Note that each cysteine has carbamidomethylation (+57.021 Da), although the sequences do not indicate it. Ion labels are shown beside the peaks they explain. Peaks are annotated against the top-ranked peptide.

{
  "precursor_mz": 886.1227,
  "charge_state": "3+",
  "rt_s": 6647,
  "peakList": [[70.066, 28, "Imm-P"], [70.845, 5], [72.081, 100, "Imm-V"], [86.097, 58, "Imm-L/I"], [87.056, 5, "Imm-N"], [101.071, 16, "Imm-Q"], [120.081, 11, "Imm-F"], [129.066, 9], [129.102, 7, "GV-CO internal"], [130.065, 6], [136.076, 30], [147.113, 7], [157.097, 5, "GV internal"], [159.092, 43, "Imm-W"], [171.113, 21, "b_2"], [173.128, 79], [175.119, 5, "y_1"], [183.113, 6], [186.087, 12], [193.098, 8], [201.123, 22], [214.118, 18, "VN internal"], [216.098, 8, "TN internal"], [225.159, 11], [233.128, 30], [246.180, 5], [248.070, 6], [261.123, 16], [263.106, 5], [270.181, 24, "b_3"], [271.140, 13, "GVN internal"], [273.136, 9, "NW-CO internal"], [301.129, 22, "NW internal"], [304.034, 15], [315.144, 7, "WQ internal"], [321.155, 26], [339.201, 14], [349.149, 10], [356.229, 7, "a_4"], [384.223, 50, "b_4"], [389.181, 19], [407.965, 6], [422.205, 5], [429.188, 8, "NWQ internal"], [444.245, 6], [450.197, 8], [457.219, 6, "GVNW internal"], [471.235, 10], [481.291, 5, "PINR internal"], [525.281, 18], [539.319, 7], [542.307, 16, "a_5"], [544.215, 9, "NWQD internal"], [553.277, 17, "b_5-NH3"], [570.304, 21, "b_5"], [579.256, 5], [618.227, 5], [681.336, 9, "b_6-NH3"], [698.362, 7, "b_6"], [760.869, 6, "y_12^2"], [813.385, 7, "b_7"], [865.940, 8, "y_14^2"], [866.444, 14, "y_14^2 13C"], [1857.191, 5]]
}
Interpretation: LGVNWQDLPINRPICPVM[Oxidation]TNFR
Conf.: highly likely
Mods: oxidation on M18; Elemental formula: C118H186N34O32S2; Monoisotopic mass: 2655.3414 Da; Matched intensity: 59%; Cleavages seen: 9 of 21; From protein: Catalase (CNAG_04981, J9VLB9); Observed mass: 2655.346 Da; Order taken from the database: L1-G2, P9-I10, N11-F21

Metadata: The sample originates from Cryptococcus neoformans VNI. Digestion was done with trypsin. Measurements were performed with Q Exactive HF as the instrument.